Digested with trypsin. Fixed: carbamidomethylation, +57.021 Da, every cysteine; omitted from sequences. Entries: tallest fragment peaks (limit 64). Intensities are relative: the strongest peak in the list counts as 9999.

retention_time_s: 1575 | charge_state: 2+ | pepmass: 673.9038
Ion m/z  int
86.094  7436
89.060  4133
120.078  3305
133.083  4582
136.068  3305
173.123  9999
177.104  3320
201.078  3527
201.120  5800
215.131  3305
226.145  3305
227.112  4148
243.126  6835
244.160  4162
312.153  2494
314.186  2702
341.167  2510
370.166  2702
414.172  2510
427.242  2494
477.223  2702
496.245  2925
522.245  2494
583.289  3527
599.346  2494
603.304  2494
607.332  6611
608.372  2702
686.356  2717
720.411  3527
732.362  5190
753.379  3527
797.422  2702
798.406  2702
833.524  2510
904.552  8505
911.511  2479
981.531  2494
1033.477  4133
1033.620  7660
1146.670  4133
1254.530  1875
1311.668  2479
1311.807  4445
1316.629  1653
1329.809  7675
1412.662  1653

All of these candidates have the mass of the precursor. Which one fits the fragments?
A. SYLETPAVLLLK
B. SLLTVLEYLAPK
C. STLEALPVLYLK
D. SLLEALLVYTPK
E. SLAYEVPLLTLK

It is D, SLLEALLVYTPK.

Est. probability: 0.99
Labelled peaks: a2 at 173.123, y8 at 904.552, y9 at 1033.620, imm(L/I) at 86.094, y5 at 607.332, b2 at 201.120, y2 at 244.160, y10 at 1146.670, y6 at 720.411, y7 at 833.524